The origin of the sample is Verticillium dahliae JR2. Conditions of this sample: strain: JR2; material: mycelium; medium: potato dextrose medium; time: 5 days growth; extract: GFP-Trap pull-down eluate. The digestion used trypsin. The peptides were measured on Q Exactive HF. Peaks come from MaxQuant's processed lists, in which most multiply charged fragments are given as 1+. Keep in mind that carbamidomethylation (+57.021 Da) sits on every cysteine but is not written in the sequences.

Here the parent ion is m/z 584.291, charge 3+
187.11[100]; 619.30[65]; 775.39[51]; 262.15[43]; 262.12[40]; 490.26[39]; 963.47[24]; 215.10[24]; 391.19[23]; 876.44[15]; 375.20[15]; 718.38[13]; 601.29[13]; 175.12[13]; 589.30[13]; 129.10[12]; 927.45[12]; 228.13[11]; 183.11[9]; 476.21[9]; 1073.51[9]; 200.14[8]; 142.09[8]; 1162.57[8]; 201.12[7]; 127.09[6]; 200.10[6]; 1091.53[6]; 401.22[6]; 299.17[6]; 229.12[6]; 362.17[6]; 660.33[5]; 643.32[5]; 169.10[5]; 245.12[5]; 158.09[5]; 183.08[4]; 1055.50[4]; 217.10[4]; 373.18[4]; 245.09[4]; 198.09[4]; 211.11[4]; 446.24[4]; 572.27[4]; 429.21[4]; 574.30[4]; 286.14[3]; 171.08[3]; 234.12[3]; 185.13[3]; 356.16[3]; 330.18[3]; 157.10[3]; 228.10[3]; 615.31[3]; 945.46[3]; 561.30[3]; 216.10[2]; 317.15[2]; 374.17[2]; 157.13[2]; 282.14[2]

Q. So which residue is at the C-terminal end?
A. R, arginine.

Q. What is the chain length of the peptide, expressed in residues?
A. A total of 16 residues.

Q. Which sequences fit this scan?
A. DVFNLAQSTGVEVESR
Match confidence: 99%
Also possible: -

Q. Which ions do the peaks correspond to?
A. 187.11 = a2; 619.30 = y5; 775.39 = y7; 262.15 = y2; 262.12 = internal FN; 490.26 = y4; 963.47 = y9; 215.10 = b2; 391.19 = y3; 876.44 = y8; 375.20 = internal FNL; 718.38 = y6; 601.29 = y5-H2O; 175.12 = y1; 589.30 = b5; 129.10 = internal GV-CO; 228.13 = internal NL; 476.21 = b4; 200.14 = internal NL-CO; 1162.57 = y11; 201.12 = internal VE-CO; 200.10 = internal AQ; 1091.53 = y10; 299.17 = internal NLA; 229.12 = internal VE; 362.17 = b3; 660.33 = b6; 643.32 = b6-NH3; 245.12 = y2-NH3; 158.09 = y1-NH3; 373.18 = y3-H2O; 211.11 = internal VE-H2O; 446.24 = internal FNLA; 572.27 = b5-NH3; 286.14 = internal GVE; 234.12 = internal FN-CO; 185.13 = internal LA; 157.10 = internal GV; 945.46 = y9-H2O; 561.30 = a5; 374.17 = y3-NH3; 157.13 = internal LA-CO

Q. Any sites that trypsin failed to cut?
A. No.

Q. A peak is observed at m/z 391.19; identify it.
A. m/z 391.19: y3, the last 3 residues (ESR), charge 1+.

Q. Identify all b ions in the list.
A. b2, b3, b4, b5 and b6.

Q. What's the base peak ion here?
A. You are looking at a2 at m/z 187.11, which corresponds to the first 2 residues (DV), charge 1+, minus CO.